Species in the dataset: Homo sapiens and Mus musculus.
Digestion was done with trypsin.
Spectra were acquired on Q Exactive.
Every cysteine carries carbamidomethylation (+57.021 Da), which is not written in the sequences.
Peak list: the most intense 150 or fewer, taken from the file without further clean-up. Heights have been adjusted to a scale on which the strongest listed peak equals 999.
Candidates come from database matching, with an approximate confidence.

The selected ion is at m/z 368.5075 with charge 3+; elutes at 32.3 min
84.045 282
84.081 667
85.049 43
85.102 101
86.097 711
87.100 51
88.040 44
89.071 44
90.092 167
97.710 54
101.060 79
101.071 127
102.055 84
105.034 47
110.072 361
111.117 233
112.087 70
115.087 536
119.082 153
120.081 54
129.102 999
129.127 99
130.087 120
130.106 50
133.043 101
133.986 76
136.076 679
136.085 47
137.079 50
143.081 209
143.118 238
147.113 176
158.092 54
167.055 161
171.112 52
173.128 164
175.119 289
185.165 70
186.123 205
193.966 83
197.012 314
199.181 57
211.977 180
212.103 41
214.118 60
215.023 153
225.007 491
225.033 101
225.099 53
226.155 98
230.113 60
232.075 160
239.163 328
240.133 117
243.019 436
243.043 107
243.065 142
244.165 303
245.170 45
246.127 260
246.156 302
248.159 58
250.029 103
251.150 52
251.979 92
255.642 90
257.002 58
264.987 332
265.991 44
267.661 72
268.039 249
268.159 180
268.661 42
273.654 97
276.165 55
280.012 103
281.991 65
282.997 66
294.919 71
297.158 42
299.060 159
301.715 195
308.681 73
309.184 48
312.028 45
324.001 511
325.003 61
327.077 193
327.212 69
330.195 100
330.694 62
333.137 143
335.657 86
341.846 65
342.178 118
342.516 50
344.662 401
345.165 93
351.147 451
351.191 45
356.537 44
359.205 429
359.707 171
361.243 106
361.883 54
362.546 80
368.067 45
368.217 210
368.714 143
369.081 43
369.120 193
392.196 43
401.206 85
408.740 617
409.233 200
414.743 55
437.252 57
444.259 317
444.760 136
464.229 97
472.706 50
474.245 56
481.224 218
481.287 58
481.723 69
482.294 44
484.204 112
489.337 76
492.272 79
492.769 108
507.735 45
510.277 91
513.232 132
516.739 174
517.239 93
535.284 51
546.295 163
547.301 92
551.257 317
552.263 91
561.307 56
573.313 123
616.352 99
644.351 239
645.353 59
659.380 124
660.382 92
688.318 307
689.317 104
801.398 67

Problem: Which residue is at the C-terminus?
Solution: Arginine (R)

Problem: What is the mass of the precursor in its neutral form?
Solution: The neutral mass is 1102.501 Da, from (m/z − 1.00728) × 3.

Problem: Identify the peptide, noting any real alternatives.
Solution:
1) AACIHSGMTR [high, 99%]

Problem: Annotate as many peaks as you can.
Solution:
m/z 86.097: L/I immonium
m/z 87.100: L/I immonium isotope
m/z 110.072: H immonium
m/z 112.087: R-NH3 immonium
m/z 115.087: a2
m/z 133.043: C(cam) immonium
m/z 143.081: b2
m/z 158.092: y1-NH3
m/z 175.119: y1
m/z 276.165: y2
m/z 335.657: y6-H2O++
m/z 344.662: y6++
m/z 345.165: y6++ isotope
m/z 392.196: y7-H2O++
m/z 401.206: y7++
m/z 464.229: y4
m/z 472.706: y8-NH3++
m/z 481.224: y8++
m/z 481.723: y8++ isotope
m/z 507.735: y9-H2O++
m/z 516.739: y9++
m/z 517.239: y9++ isotope
m/z 551.257: y5
m/z 552.263: y5 isotope
m/z 688.318: y6
m/z 689.317: y6 isotope
m/z 801.398: y7

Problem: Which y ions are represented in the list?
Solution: y1, y2, y4, y5, y6, y7, y8 and y9.